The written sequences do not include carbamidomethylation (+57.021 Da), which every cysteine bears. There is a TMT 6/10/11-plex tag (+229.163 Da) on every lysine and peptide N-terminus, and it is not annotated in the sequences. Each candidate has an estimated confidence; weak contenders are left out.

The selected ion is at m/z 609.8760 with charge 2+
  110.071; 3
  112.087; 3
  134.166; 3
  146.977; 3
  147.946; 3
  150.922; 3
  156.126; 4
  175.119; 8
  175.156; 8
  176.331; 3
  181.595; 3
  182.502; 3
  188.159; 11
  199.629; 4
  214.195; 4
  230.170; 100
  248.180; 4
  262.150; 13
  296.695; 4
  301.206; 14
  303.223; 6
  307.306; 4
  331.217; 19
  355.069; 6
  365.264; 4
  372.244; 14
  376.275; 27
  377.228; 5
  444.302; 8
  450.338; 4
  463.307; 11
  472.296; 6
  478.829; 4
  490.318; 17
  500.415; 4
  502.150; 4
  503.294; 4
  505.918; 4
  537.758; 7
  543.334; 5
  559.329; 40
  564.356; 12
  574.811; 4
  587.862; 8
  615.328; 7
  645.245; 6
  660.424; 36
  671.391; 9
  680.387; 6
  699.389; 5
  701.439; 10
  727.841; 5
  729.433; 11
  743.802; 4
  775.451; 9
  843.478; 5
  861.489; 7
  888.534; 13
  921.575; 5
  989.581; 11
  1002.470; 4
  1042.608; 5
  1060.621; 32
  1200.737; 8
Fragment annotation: 376.28 = y1+; 490.32 = y2+; 660.42 = y4+; 775.45 = y5+; 888.53 = y6+; 331.22 = b1+; 444.30 = b2+; 559.33 = b3+; 729.43 = b5+; 843.48 = b6+; 303.22 = a1+; 701.44 = a5+; 230.17 = intact tag
Proposed peptide: TLDGLNK
Estimated confidence: 85%
Mods: only the fixed ones
Formula: C48[13C]8H97N11[15N]2O16
Intensity explained: 48%
Neutral mass: 1217.737 Da

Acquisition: The origin of the sample is Mus musculus. Ex vivo enhanced RNA interactome capture (eRIC) was used to define the RNA-bound proteomes of mouse brain, kidney and liver, comparing UV-crosslinked organ cryosections with non-crosslinked controls and with the total proteome input. Digested with trypsin. Instrument = Orbitrap Fusion Lumos.